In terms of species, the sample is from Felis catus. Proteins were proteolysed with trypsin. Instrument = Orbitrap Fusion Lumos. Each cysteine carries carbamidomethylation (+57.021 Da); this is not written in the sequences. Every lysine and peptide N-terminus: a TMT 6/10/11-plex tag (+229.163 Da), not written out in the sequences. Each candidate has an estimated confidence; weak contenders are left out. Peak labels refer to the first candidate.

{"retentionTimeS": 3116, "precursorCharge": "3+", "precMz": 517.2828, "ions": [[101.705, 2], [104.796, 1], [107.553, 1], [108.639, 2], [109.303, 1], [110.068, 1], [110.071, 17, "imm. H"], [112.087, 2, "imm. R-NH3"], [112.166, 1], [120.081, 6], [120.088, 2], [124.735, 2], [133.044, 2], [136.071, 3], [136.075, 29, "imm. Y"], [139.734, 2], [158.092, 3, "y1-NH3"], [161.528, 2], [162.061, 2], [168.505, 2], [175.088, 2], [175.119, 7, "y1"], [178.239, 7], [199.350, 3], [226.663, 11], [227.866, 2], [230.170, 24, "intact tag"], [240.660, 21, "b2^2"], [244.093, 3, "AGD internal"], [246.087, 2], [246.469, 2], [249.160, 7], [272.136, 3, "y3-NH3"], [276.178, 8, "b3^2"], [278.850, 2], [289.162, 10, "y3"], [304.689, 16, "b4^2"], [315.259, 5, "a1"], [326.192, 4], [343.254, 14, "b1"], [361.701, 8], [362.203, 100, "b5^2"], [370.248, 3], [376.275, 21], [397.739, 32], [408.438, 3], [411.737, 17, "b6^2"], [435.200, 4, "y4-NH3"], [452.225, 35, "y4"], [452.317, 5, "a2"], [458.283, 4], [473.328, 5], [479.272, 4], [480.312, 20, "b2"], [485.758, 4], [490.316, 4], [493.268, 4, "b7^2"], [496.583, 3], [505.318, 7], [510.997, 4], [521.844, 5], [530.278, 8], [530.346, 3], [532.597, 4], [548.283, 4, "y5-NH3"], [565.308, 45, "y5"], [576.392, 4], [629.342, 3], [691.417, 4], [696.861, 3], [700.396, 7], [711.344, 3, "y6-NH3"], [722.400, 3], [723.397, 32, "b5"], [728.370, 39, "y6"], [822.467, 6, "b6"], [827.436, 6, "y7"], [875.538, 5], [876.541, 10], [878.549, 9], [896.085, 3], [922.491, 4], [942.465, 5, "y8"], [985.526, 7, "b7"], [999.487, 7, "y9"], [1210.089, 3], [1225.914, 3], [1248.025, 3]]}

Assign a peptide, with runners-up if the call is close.
IHAGDVYLYGGR 0.99